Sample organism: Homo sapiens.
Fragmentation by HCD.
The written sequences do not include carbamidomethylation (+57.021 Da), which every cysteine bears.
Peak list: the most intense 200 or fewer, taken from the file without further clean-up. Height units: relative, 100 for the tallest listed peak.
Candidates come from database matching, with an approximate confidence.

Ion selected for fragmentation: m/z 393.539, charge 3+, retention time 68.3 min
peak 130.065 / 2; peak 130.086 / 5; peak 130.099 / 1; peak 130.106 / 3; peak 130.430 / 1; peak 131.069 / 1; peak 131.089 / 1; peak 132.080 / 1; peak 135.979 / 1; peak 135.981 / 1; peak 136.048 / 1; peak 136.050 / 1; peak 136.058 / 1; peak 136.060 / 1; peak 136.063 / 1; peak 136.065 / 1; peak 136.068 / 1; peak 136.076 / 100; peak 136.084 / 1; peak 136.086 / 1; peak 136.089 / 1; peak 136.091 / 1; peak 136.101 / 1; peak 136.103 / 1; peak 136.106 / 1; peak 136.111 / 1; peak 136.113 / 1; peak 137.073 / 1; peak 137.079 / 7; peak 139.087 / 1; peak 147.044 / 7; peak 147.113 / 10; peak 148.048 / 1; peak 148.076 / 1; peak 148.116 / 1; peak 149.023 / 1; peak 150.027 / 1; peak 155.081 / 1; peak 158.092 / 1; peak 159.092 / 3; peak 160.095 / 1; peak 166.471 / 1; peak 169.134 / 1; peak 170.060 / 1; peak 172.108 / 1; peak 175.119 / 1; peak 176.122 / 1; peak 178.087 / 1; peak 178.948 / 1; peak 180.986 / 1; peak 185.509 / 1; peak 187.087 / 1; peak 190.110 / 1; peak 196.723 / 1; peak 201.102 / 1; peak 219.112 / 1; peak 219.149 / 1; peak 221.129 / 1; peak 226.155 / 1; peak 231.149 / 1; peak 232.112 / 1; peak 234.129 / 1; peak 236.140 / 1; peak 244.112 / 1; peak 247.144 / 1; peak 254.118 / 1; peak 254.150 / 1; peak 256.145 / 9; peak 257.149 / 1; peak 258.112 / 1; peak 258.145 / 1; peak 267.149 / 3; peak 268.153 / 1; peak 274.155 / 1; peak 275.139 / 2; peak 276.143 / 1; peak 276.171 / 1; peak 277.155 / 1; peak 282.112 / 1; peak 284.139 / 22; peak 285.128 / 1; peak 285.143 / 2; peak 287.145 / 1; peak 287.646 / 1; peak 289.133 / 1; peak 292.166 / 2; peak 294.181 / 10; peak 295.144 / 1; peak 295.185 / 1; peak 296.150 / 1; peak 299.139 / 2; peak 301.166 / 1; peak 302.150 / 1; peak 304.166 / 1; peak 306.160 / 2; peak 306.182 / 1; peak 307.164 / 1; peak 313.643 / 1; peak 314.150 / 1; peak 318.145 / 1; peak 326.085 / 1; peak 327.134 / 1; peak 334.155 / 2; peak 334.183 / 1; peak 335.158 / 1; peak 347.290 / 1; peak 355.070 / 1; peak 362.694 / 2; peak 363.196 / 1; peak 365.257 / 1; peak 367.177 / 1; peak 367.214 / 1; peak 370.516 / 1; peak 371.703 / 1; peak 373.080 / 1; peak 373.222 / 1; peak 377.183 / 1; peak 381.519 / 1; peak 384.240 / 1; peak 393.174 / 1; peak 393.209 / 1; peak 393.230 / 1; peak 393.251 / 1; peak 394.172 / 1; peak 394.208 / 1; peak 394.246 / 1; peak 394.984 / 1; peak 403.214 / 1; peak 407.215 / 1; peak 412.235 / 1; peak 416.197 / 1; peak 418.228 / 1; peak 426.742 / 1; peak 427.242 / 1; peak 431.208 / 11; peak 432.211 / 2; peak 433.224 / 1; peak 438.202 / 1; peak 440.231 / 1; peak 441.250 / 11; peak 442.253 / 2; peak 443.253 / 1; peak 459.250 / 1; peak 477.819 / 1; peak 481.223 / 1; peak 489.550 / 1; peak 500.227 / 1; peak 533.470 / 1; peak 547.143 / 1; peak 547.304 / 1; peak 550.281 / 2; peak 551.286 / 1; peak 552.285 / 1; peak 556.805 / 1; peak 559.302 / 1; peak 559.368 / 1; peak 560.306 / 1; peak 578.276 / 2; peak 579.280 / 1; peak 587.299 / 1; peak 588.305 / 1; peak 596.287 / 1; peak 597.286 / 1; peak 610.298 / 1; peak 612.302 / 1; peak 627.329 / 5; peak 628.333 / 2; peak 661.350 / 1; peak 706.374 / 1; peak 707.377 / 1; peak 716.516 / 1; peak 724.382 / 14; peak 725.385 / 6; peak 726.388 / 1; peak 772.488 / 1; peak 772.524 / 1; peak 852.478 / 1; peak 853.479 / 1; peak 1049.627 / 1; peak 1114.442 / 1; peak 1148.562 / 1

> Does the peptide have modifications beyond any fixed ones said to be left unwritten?
Negative.

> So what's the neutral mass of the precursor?
Neutral mass: 1177.595 Da; formula: (m/z − 1.00728) × 3.

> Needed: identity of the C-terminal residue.
That is lysine (K).

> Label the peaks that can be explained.
130.09 is y1-NH3, 136.08 is imm Y, 147.11 is y1, 148.12 is y1 iso1, 159.09 is imm W, 160.10 is imm W iso1, 219.11 is b3-H2O++, 221.13 is y3++, 226.16 is internal-KP, 256.15 is internal-PW-CO, 257.15 is internal-PW-CO iso1, 267.15 is internal-FF-CO, 268.15 is internal-FF-CO iso1, 276.17 is y2-H2O, 277.16 is y2-NH3, 284.14 is internal-PW, 285.14 is internal-PW iso1, 292.17 is internal-YK, 294.18 is y2, 295.14 is internal-FF, 295.19 is y2 iso1, 296.15 is internal-FF iso1, 299.14 is a2, 306.16 is internal-WF-CO, 307.16 is internal-WF-CO iso1, 327.13 is b2, 334.16 is internal-WF, 335.16 is internal-WF iso1, 362.69 is y5++, 363.20 is y5++ iso1, 412.24 is internal-KPW, 418.23 is y6-NH3++, 426.74 is y6++, 427.24 is y6++ iso1, 431.21 is internal-PWF, 432.21 is internal-PWF iso1, 438.20 is b3-NH3, 441.25 is y3, 442.25 is y3 iso1, 443.25 is y3 iso2, 481.22 is internal-WFF, 559.30 is internal-KPWF, 560.31 is internal-KPWF iso1, 578.28 is internal-PWFF, 579.28 is internal-PWFF iso1, 610.30 is y4-NH3, 627.33 is y4, 628.33 is y4 iso1, 724.38 is y5, 725.39 is y5 iso1, 726.39 is y5 iso2, 852.48 is y6, 853.48 is y6 iso1

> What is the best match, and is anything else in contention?
YYKPWFFK, 98%

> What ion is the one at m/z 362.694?
You are looking at y5++ at m/z 362.694, which corresponds to the last 5 residues (PWFFK), charge 2+.